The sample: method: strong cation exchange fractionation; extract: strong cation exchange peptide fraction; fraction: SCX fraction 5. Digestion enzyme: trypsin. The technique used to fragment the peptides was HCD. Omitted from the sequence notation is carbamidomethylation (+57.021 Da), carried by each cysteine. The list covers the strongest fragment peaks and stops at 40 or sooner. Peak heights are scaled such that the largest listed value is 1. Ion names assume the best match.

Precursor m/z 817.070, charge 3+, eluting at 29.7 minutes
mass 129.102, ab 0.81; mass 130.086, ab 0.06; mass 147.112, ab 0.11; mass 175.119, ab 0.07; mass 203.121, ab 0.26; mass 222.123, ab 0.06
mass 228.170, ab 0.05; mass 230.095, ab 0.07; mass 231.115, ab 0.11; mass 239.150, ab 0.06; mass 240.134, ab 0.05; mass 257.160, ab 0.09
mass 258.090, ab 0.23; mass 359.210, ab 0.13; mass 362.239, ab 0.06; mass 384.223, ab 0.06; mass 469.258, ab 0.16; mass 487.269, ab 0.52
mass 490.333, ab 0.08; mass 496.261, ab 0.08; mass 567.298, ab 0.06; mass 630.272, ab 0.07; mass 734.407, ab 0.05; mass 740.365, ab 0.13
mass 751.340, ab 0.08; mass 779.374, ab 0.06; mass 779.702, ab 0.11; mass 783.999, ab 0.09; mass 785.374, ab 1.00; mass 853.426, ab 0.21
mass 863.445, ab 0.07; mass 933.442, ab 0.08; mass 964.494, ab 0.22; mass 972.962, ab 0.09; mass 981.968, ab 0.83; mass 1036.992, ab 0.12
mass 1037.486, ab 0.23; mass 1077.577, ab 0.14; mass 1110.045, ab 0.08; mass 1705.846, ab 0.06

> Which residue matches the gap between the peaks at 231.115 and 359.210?
They sit 128.095 apart, and that matches lysine (K) (residue mass 128.095).

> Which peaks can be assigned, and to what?
| m/z | ion |
|---|---|
| 147.112 | y1 +K |
| 362.239 | y3 +SK |
| 490.333 | y4 +K |
| 734.407 | y6 +ED |
| 863.445 | y7 +E |
| 964.494 | y8 +T |
| 1077.577 | y9 +I |
| 1705.846 | y15 |
| 853.426 | y15++ |
| 933.442 | y16++ +C |
| 981.968 | y17++ +P |
| 1110.045 | y19++ +KQ |
| 740.365 | y19+++ |
| 231.115 | b2 +MV |
| 359.210 | b3 +K |
| 487.269 | b4 +Q |
| 630.272 | b11++ |
| 129.102 | y1-H2O |
| 130.086 | y1-NH3 |
| 972.962 | y17-H2O++ |
| 1036.992 | y18-H2O++ |
| 1037.486 | y18-NH3++ |
| 469.258 | b4-H2O |
| 567.298 | b5-NH3 |
| 785.374 | b14-NH3++ |
| 203.121 | a2 |
| 228.170 | int VK |
| 230.095 | int PC-CO |
| 257.160 | int KQ |
| 258.090 | int PC |

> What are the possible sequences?
- MVKQPCPSESDIITEEDKSKK - 0.99